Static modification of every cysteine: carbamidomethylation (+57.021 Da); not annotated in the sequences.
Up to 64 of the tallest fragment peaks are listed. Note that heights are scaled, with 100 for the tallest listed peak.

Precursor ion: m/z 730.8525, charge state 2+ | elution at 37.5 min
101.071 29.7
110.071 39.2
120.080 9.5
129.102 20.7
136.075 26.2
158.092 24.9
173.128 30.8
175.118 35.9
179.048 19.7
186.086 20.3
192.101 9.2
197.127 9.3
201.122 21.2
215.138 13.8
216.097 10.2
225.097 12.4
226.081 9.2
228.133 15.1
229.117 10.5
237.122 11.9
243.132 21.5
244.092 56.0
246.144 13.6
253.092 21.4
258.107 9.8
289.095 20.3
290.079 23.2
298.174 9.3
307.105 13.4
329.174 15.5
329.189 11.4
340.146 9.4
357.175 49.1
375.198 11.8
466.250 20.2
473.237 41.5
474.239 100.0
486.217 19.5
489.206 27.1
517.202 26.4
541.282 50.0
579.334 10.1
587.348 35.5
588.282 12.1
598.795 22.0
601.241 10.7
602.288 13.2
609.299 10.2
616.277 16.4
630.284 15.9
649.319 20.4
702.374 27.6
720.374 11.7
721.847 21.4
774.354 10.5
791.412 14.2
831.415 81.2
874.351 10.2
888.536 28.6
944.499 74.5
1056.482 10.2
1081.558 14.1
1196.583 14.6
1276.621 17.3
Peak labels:
110.071 → immonium H
136.075 → immonium Y
158.092 → y1-NH3+
175.118 → y1+
237.122 → a2+
375.198 → y3+
489.206 → a4+
517.202 → b4+
541.282 → y9++
587.348 → y5+
598.795 → y10++
602.288 → a5+
630.284 → b5+
649.319 → y11++
702.374 → y6+
721.847 → precursor-H2O++
831.415 → y7+
874.351 → b7+
944.499 → y8+
1081.558 → y9+
1196.583 → y10+
Leading candidate: YTDHLEDIVAER (0.99)
Modifications: none; Molecular formula: C63H97N17O23; Calculated mass: 1459.6943 Da; Mass error: -2.7 ppm; From protein: Guanylate cyclase (LOC116296150, A0A6P8HXB2); Position in protein: 814-825; Order not shown by the fragments: I8-V9, A10-E11
Probable second peptide in the scan: SLQASATAQTDTGAPVIIHPGR, 3+, precursor 731.05. Ions: b2+ 201.122, y3+ 329.189, y4+ 466.250, y5+ 579.334, y8+ 888.536

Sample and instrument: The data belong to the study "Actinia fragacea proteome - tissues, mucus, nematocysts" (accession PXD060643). The sample under study is from Actinia fragacea. Recorded for this sample: extract: SDT buffer protein extract, trypsin digest. Peptides were produced with trypsin as the protease. Mass spectrometer used: Q Exactive HF.